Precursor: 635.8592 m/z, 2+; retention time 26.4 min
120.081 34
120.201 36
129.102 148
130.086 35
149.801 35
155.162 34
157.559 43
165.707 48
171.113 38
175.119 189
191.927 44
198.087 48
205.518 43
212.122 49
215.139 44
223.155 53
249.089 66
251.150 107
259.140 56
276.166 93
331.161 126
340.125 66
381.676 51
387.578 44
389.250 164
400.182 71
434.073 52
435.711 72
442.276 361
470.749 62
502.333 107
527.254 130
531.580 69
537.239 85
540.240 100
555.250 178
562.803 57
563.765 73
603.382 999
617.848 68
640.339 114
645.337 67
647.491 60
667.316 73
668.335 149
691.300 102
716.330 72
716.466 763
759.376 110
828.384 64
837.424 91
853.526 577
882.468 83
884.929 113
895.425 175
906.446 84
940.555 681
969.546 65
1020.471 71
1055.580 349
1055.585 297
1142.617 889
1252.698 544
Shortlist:
1. KSDSHITILTR (very high, 99%)
Chemical formula: C54H95N17O18
Theoretical neutral mass: 1269.7041 Da
Explained intensity: 62%
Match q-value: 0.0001
From protein: Epimerase family protein SAV0769 (SAV0769, Q99VK8)
Neutral mass: 1269.704 Da
Annotation: 603.382 is y5 | 1142.617 is y10 | 716.466 is y6 | 940.555 is y8 | 853.526 is y7 | 1055.585 is y9 | 175.119 is y1 | 555.250 is b5 | 389.250 is y3 | 668.335 is b6 | 527.254 is a5 | 331.161 is b3 | 640.339 is a6 | 502.333 is y4 | 251.150 is internal-HI | 276.166 is y2 | 537.239 is b5-H2O | 882.468 is b8 | 400.182 is b4-H2O | 340.125 is internal-DSH | 562.803 is y10-H2O++ | 259.140 is y2-NH3 | 223.155 is internal-HI-CO | 215.139 is internal-IT

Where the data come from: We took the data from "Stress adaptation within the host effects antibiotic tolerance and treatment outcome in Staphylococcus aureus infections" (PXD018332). The biological source of the sample is Staphylococcus aureus. Insoluble protein fraction digested with trypsin by microwave-assisted digestion (60°C, 30 min), dried, dissolved in 0.1% formic acid; nanoAcquity UPLC coupled to Q Exactive, HCD fragmentation. Sample details: extract: insoluble protein fraction, trypsin digest. Peptides were produced with trypsin as the protease. Measurements were performed with Q Exactive as the instrument.